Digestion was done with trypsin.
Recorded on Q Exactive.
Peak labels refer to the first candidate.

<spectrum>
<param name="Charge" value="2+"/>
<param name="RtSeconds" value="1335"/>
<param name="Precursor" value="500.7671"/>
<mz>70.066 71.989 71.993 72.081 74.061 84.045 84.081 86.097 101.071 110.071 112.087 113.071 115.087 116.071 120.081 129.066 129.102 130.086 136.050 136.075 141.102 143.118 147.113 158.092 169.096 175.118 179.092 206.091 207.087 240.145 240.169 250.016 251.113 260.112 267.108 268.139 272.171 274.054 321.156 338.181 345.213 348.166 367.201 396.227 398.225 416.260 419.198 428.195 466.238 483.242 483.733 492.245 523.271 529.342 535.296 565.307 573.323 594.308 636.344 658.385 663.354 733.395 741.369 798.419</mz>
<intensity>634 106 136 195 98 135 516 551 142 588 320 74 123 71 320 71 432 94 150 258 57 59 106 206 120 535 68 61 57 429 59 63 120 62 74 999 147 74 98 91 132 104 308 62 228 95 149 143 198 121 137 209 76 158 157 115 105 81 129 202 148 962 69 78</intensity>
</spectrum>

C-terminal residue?
That is arginine (R).

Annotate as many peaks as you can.
mz,ion
70.066,immonium P
72.081,immonium V
84.045,a1
101.071,immonium Q
112.087,immonium R-NH3
136.075,immonium Y
141.102,PA-CO internal
158.092,y1-NH3
169.096,PA internal
175.118,y1
240.145,a2
251.113,b2-NH3
268.139,b2
321.156,y2-NH3
338.181,y2
348.166,b3-NH3
367.201,y6(2+)
419.198,b4-NH3
466.238,y3
535.296,b5
565.307,y4
636.344,y5
663.354,b6
733.395,y6

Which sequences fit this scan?
#1 (pyro)-QRPAVQYR, 99%

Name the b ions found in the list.
b2, b5 and b6.

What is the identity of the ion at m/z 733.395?
The ion at m/z 733.395 is y6, corresponding to the last 6 residues (PAVQYR), charge 1+.

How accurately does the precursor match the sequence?
Calculation gives m/z 500.7698, hence an error of -5.4 ppm.

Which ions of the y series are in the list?
y1, y2, y3, y4, y5 and y6.